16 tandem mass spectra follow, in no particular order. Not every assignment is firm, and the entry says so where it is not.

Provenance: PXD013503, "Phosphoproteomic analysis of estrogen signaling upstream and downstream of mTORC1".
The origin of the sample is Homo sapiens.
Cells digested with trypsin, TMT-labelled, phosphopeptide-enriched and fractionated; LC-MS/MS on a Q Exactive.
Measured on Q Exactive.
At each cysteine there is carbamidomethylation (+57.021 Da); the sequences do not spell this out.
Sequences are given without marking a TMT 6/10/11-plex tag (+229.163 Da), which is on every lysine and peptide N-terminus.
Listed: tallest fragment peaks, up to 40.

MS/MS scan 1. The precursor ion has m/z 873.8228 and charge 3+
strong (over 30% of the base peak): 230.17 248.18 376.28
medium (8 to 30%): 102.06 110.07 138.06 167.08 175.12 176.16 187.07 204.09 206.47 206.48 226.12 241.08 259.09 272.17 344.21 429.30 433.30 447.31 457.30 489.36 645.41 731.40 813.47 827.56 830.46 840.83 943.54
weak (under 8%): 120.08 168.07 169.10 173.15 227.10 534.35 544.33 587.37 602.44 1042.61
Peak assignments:
y1 376.28
y2 447.31
b1 344.21
b2 457.30
b3 544.33
b6 830.46
b7 943.54
b8 1042.61
y4-H3PO4 587.37
y6-H3PO4 813.47
a2 429.30
precursor-H3PO4^3+ 840.83
immonium E 102.06
intact tag 230.17
Sequence: NISSAQIVGPGPKPEAS(ph)AK at M+1
Confidence: secure, 99%
Molecular formula: C104[13C]12H196N26[15N]3O36P; Share of listed intensity explained: 49%; Bond coverage: 8 of 18; Protein's organism: Homo sapiens

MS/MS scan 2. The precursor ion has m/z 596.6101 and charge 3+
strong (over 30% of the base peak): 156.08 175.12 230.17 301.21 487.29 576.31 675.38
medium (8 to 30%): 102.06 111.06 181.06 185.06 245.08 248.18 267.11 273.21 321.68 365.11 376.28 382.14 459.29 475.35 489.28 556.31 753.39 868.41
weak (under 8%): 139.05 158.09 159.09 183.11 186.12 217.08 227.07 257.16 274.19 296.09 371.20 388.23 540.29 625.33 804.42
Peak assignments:
y1 175.12
y2 274.19
y3 388.23
y4 489.28
y5 576.31
y6 675.38
y7 804.42
b1 301.21
b2 487.29
y1-NH3 158.09
y2-NH3 257.16
y3-NH3 371.20
b3-H3PO4 556.31
a1 273.21
a2 459.29
int DE-CO 217.08
int DE-H2O 227.07
int DE 245.08
immonium E 102.06
immonium W 159.09
intact tag 230.17
Sequence: AWS(ph)SQDEVSTNVR
Confidence: favoured, 70%
Also possible: AWSS(ph)QDEVSTNVR (outside chance, 25%)
Protein's organism: Homo sapiens

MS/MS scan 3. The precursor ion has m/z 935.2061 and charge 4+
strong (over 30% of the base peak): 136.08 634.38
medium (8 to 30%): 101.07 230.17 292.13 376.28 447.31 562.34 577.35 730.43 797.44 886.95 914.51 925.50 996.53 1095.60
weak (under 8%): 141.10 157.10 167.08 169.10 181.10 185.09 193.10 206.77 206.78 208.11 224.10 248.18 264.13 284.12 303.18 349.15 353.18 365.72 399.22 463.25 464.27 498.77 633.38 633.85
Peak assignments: nothing assigned
Sequence: no peptide assigned

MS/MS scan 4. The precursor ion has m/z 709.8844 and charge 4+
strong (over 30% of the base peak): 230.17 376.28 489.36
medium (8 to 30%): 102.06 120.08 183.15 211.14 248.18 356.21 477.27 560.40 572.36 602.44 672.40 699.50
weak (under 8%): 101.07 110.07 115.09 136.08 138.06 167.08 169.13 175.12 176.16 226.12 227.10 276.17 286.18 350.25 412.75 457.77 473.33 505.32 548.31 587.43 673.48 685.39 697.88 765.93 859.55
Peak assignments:
y1 376.28
y2 489.36
y3 560.40
y4 673.48
y6 859.55
y8^2+ 572.36
y10^2+ 672.40
y13^3+ 548.31
b3^2+ 286.18
b5-H3PO4^2+ 356.21
b6-H3PO4^2+ 412.75
b7-H3PO4^2+ 477.27
b12-H3PO4^2+ 697.88
immonium Q 101.07
immonium E 102.06
intact tag 230.17
Sequence: GQRAS(ph)LEAAIADAEQRGELAIK at M+1
Confidence: secure, 99%
Molecular formula: C112[13C]8H206N33[15N]2O41P; Share of listed intensity explained: 64%; Bond coverage: 9 of 21; Protein's organism: Homo sapiens

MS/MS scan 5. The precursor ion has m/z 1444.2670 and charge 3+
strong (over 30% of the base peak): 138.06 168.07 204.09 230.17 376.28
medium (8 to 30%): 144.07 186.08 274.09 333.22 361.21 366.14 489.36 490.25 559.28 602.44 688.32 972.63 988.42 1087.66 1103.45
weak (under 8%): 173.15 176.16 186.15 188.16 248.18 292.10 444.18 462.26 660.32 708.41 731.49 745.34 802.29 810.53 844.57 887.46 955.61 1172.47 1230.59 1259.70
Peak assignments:
y1 376.28
y2 489.36
y3 602.44
y4 731.49
y5 844.57
y6 972.63
y7 1087.66
y9 1259.70
y10^2+ 708.41
y13^2+ 887.46
y19^2+ 1230.59
b1 361.21
b2 490.25
y6-NH3 955.61
b3-H3PO4 559.28
b4-H3PO4 688.32
b5-H3PO4 745.34
b8-H3PO4 988.42
b9-H3PO4 1103.45
a1 333.22
a2 462.26
int DRGD 444.18
intact tag 230.17
Sequence: MES(ph)EGGADDS(ph)AEEGDLLDDDDNEDRGDDQLELIK at M+2
Confidence: secure, 99%
Molecular formula: C162[13C]8H270N42[15N]2O81P2S; Share of listed intensity explained: 55%; Bond coverage: 13 of 33; Protein's organism: Homo sapiens

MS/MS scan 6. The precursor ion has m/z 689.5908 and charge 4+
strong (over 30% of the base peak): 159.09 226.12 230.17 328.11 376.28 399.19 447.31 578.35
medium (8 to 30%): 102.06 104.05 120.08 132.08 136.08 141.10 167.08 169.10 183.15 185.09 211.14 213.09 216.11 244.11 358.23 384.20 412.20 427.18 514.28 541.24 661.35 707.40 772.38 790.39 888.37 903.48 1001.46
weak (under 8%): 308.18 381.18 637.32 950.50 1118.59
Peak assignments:
y1 376.28
y2 447.31
y3 578.35
y4 707.40
y6 950.50
y8 1118.59
b1 358.23
b5 888.37
b6 1001.46
b3-H3PO4 514.28
b4-H3PO4 661.35
b5-H3PO4 790.39
b6-H3PO4 903.48
int PA-CO 141.10
int PA 169.10
int IP-CO 183.15
int PD-CO 185.09
int IP 211.14
int PD 213.09
int GW-CO 216.11
int PAG 226.12
int GW 244.11
int PDD 328.11
int PAGW 412.20
int PDDV 427.18
int PAGWE 541.24
int PDDVPL 637.32
immonium E 102.06
immonium M 104.05
immonium F 120.08
immonium W 159.09
intact tag 230.17
Sequence: QS(ph)SFEIPDDVPLPAGWEMAK
Confidence: uncertain, 50%
Also possible: QSS(ph)FEIPDDVPLPAGWEMAK (uncertain, 45%)
Protein's organism: Homo sapiens

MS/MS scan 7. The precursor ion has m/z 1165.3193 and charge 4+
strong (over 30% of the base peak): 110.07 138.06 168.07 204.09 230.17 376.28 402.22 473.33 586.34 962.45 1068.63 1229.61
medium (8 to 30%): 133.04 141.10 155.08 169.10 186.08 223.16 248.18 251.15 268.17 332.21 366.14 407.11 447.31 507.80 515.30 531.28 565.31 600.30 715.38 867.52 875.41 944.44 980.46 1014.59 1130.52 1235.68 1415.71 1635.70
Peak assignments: nothing assigned
Sequence: no confident match

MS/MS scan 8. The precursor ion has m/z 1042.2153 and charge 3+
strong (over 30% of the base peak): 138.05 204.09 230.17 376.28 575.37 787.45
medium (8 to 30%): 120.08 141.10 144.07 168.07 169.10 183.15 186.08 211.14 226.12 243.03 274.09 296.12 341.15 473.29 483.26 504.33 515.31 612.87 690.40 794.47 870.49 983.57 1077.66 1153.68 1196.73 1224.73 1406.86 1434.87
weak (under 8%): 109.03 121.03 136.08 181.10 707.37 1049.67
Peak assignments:
y1 376.28
y2 504.33
y3 575.37
y4 690.40
y5 787.45
b2 515.31
y6-H3PO4 870.49
y7-H3PO4 983.57
y9-H3PO4 1153.68
b5-H3PO4 794.47
b8-H3PO4 1077.66
b9-H3PO4 1224.73
b9-H3PO4^2+ 612.87
b11-H3PO4 1434.87
int PA-CO 141.10
int PA 169.10
int PI-CO 183.15
int PI 211.14
int PAG 226.12
int PAGD 341.15
immonium F 120.08
intact tag 230.17
Sequence: ERPIS(ph)LGIFPLPAGDGLLT(ph)PDAQK at M+1
Confidence: secure, 99%
Molecular formula: C130[13C]8H227N31[15N]2O44P2; Share of listed intensity explained: 59%; Bond coverage: 6 of 23; Protein's organism: Homo sapiens

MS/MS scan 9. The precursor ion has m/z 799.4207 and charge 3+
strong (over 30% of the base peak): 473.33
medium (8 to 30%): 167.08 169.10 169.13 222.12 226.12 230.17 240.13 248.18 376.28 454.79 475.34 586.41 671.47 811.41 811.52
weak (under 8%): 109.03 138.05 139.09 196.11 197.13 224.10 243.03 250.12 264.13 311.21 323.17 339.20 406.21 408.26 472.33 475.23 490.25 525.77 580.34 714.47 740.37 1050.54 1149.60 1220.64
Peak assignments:
y1 376.28
y2 473.33
y3 586.41
y5 714.47
y6 811.52
y7^2+ 454.79
b4 580.34
b5 740.37
b6 811.41
b6^2+ 406.21
b8^2+ 490.25
b9 1050.54
b9^2+ 525.77
b10 1149.60
b11 1220.64
int AP 169.10
int PGA 226.12
int APA 240.13
int PPGA 323.17
int PAAV 339.20
intact tag 230.17
Sequence: HGGVCAPAAVATS(ph)PPGAIPK
Confidence: probable, 85%
Also possible: HGGVCAPAAVAT(ph)SPPGAIPK (outside chance, 10%)
Molecular formula: C97[13C]8H173N26[15N]2O31PS; Precursor mass error: -3.6 ppm; Share of listed intensity explained: 67%; Bond coverage: 13 of 19; Protein's organism: Homo sapiens

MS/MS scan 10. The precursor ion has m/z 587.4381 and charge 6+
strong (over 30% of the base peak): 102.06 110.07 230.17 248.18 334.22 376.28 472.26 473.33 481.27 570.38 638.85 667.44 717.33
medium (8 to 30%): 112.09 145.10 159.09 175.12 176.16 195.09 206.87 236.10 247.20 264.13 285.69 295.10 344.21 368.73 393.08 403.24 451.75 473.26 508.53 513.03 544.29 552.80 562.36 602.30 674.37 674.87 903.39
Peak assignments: nothing assigned
Sequence: no peptide assigned

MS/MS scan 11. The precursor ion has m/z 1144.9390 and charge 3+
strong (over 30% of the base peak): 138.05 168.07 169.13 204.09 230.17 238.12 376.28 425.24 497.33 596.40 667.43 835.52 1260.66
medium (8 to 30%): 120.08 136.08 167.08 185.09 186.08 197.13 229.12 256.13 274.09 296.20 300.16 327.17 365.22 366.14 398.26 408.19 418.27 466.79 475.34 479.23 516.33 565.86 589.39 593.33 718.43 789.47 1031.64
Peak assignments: nothing assigned
Sequence: unidentified

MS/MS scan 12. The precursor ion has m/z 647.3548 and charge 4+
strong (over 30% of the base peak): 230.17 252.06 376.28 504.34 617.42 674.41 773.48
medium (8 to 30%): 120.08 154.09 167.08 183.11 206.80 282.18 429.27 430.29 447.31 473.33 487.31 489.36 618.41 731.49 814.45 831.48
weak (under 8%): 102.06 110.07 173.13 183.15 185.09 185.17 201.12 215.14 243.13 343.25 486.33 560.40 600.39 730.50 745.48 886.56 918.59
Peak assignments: nothing assigned
Sequence: no confident match

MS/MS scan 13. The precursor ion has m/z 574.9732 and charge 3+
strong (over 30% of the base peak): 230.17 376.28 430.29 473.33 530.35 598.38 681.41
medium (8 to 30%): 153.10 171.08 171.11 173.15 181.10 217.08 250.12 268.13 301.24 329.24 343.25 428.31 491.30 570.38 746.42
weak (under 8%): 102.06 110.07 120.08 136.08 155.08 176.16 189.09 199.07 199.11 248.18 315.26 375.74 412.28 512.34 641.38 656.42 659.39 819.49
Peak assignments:
y1 376.28
y2 473.33
y3 530.35
y4 659.39
y5 746.42
b1 343.25
b2 430.29
b4 598.38
y3-H2O 512.34
y4-H2O 641.38
b2-H2O 412.28
b5-H3PO4 681.41
a1 315.26
a4 570.38
int GP 155.08
int TS-H2O 171.08
int PT-CO 171.11
int PT-H2O 181.10
int TS 189.09
int SE-H2O 199.07
int PT 199.11
int SE 217.08
immonium E 102.06
intact tag 230.17
Sequence: LSPAT(ph)PTSEGPK
Confidence: probable, 95%
Molecular formula: C67[13C]8H126N15[15N]2O26P; Precursor mass error: -1.7 ppm; Share of listed intensity explained: 79%; Bond coverage: 8 of 11; Protein's organism: Homo sapiens

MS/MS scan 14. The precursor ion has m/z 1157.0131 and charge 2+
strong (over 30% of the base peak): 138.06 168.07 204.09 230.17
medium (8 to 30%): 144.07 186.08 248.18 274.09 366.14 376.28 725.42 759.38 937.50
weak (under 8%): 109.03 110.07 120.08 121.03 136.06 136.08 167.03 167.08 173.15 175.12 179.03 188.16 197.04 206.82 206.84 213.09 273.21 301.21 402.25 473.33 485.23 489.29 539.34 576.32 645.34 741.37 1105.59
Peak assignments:
y1 376.28
y2 539.34
y3 725.42
y5 937.50
y7 1105.59
b1 301.21
b2 402.25
b3 489.29
b4 576.32
b5-H3PO4 645.34
b6-H3PO4 759.38
a1 273.21
immonium Y 136.08
intact tag 230.17
Sequence: ATSSS(ph)NPSS(ph)PAPDWYK
Confidence: favoured, 70%
Also possible: ATSSS(ph)NPS(ph)SPAPDWYK (outside chance, 10%); ATSSSNPS(ph)S(ph)PAPDWYK (outside chance, 10%); ATSS(ph)SNPSS(ph)PAPDWYK (outside chance, 5%)
Protein's organism: Homo sapiens

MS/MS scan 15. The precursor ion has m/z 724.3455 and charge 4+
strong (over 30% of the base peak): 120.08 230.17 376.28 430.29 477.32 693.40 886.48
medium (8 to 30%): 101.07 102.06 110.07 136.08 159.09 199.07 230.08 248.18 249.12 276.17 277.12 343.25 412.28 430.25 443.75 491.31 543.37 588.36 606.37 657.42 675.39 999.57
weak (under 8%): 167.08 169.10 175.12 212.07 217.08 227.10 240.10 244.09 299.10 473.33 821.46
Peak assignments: nothing assigned
Sequence: unassigned

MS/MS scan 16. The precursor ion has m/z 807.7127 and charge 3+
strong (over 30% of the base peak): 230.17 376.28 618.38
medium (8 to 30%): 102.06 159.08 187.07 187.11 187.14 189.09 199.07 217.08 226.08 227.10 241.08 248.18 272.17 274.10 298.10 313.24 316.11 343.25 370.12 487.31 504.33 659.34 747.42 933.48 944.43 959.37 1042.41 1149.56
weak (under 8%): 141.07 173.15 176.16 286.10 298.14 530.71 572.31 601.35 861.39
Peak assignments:
y1 376.28
y2 504.33
y3 618.38
y4 747.42
y6 933.48
y8 1149.56
b1 343.25
b6 959.37
y2-NH3 487.31
y3-NH3 601.35
b3-H3PO4 572.31
b4-H3PO4 659.34
b6-H3PO4 861.39
b7-H2O 1042.41
int EG-CO 159.08
int EG 187.07
int VS 187.11
int DT-CO 189.09
int DT-H2O 199.07
int DT 217.08
int SEG 274.10
int EGE-H2O 298.10
int EGE 316.11
immonium E 102.06
intact tag 230.17
Sequence: LCS(ph)SSDTLVSEGEENQK
Confidence: favoured, 65%
Also possible: LCSS(ph)SDTLVSEGEENQK (outside chance, 25%); LCSSS(ph)DTLVSEGEENQK (outside chance, 10%)
Protein's organism: Homo sapiens